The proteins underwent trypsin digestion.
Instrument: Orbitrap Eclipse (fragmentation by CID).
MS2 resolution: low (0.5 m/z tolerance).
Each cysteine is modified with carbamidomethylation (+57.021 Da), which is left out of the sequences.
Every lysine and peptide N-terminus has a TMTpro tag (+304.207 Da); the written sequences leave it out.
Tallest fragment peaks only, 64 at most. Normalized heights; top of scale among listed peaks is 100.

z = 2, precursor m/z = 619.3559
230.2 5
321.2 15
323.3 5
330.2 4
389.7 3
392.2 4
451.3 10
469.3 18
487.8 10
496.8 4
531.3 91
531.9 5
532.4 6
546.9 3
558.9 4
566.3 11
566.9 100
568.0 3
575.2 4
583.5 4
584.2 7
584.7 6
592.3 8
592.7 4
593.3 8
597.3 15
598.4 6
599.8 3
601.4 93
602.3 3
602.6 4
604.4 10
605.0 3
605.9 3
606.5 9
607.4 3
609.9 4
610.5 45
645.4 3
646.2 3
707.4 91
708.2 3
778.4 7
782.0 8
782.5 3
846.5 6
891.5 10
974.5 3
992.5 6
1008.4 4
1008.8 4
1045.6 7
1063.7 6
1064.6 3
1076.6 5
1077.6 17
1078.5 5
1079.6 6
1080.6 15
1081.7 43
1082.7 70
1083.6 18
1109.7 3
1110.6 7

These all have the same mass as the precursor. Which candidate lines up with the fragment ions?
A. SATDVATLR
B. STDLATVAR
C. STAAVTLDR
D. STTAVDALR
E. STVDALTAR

E: STVDALTAR. Matched fragment ions of the b and y series: 7 for A, 4 for B, 3 for C, 3 for D and 12 for E.

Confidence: 99%
Ion assignments:
| m/z | ion |
|---|---|
| 531.3 | y5 |
| 846.5 | y8 |
| 392.2 | b1 |
| 592.3 | b3 |
| 707.4 | b4 |
| 778.4 | b5 |
| 891.5 | b6 |
| 992.5 | b7 |
| 1063.7 | b8 |
| 330.2 | y3-NH3 |
| 974.5 | b7-H2O |
| 1045.6 | b8-H2O |
| 610.5 | parent-H2O^2 |
| 1064.6 | b8 isotope |